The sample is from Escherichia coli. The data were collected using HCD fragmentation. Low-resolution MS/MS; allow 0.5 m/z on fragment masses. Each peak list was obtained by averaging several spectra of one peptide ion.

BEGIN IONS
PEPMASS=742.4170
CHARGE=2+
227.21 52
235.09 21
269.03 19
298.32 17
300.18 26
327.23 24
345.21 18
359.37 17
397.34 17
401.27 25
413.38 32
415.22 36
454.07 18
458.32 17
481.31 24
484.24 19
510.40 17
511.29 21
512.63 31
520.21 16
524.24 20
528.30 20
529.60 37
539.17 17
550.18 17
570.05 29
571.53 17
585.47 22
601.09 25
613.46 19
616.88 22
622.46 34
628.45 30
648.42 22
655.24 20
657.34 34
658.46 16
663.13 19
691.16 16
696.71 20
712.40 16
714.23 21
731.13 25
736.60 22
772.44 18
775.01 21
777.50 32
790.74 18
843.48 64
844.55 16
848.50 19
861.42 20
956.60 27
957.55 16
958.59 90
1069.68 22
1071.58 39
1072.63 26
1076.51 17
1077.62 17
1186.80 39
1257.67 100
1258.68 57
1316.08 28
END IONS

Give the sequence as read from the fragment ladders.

Neutral mass 1482.819 Da (precursor m/z 742.4170, 2+).

Starting from water plus a proton (19.018), the y series reads from the C-terminus:
y ion 345.21: +326.19 = a mass that would fit Y + Y
y ion 458.32: +113.11 = L/I
y ion 529.60: +71.28 = A
y ion 657.34: +127.74 = K/Q
y ion 843.48: +186.14 = W
y ion 958.59: +115.11 = D
y ion 1071.58: +112.99 = L/I
y ion 1186.80: +115.22 = D
y ion 1257.67: +70.87 = A
From the last y ion to the intact peptide (MH+): 226.16 = a gap that may be E + P, or L/I + L/I (this step gives no order)

b series from the N-terminal end, starting value H+ (1.007):
b2 227.21: +226.20 = a gap that may be E + P, or L/I + L/I (this step gives no order)
b3 298.32: +71.11 = A
b4 413.38: +115.06 = D

What the steps support is [226.20]ADLDW(K/Q)AL[326.19]; they leave the rest open. Any L could be I.

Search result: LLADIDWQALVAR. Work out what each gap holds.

226.20 = LL (calculated 226.168)
326.19 = VAR (calculated 326.207)
Its calculated mass is 1482.819 Da, and the precursor gives 1482.819.

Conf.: high, 99%
Peak assignments: 227.21: b2 | 298.32: b3 | 327.23: y3-H2O | 345.21: y3 | 413.38: b4 | 458.32: y4 | 511.29: y5-H2O | 529.60: y5 | 657.34: y6 | 658.46: y6 isotope | 843.48: y7 | 844.55: y7 isotope | 958.59: y8 | 1071.58: y9 | 1072.63: y9 isotope | 1186.80: y10 | 1257.67: y11 | 1258.68: y11 isotope